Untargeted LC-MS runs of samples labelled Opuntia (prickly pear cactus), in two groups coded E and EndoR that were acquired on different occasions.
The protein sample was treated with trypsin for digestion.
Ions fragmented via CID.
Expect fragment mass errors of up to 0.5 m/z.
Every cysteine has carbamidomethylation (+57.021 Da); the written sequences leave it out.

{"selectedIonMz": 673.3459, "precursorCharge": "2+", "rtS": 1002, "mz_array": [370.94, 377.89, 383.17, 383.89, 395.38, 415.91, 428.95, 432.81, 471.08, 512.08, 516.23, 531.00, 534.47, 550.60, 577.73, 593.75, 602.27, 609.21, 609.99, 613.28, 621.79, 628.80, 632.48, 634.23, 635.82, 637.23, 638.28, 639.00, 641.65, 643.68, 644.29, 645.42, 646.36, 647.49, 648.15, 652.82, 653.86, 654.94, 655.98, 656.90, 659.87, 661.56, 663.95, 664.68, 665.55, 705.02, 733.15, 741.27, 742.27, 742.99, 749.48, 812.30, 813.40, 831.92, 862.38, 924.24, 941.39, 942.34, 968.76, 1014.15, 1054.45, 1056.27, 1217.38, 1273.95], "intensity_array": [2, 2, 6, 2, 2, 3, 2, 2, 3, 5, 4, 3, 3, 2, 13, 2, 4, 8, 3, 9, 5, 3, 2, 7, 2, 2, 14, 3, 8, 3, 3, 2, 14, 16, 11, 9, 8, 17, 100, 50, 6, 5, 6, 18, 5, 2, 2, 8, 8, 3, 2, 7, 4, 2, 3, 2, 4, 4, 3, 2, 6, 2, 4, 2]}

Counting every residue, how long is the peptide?
Length: 12 residues.

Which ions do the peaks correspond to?
y3+ 383.17 | y4+ 512.08 | y5+ 613.28 | y7+ 741.27 | y8+ 812.30 | y9+ 941.39 | y10+ 1054.45 | y11++ 609.21 | b4-H2O+ 516.23 | b6-H2O+ 644.29 | a6+ 634.23 | y8+ 13C 813.40

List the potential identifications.
1. KYIEAGATEHAR - confident

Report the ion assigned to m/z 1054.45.
m/z 1054.45: y10+, the last 10 residues (IEAGATEHAR), charge 1+.

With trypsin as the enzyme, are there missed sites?
The peptide has 1, after K1.

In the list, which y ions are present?
y3, y4, y5, y7, y8, y9, y10 and y11.